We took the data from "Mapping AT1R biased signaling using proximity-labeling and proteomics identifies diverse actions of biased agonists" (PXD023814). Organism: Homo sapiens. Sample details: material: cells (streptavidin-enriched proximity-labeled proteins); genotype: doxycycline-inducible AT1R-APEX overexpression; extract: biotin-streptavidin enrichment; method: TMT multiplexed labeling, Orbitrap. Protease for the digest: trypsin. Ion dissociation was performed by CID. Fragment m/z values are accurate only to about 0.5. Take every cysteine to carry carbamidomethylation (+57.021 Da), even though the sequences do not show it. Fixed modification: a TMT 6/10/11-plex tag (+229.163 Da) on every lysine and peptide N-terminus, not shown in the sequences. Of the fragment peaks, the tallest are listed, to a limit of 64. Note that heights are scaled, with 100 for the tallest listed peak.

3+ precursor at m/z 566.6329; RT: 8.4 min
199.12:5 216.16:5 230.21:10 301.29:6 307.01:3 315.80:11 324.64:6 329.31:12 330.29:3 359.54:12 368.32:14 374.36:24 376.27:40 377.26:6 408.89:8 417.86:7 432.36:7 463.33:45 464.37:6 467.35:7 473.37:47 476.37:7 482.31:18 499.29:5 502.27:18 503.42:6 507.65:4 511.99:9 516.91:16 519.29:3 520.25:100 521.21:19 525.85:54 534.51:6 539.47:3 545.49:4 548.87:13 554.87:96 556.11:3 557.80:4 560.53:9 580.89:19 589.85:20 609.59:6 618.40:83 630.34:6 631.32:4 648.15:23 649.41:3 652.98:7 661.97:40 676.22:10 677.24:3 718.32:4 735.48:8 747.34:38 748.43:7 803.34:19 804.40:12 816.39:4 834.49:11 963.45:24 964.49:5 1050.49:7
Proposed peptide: M(ox)GELASESQGSK
Estimated probability: 0.99
Modifications: oxidation on M1
Monoisotopic mass: 1696.8707 Da
Precursor error: +3.6 ppm
Intensity explained: 69%
From protein: BAR/IMD domain-containing adapter protein 2 (BAIAP2, Q9UQB8)
Location: 59-70
Residues whose order the peaks leave open: M1-L4
Peak identities: y3 520.25, b10^2+ 618.40, b8^2+ 525.85, b7-H2O^2+ 473.37, y2 463.33, y1 376.27, b11^2+ 661.97, b5 747.34, b7 963.45, b5^2+ 374.36, b9^2+ 589.85, b9-H2O^2+ 580.89, y3 isotope 521.21, y3-H2O 502.27, b7^2+ 482.31, b8-H2O^2+ 516.91, y5^2+ 368.32, b6 834.49, b4 676.22, y8^2+ 511.99, y5 735.48, b5 isotope 748.43, y7^2+ 476.37, b8 1050.49, b6^2+ 417.86, y4^2+ 324.64, y2 isotope 464.37, y4-H2O 630.34, y3-H2O isotope 503.42, b7 isotope 964.49, y5-NH3 718.32, b6-H2O 816.39, b4 isotope 677.24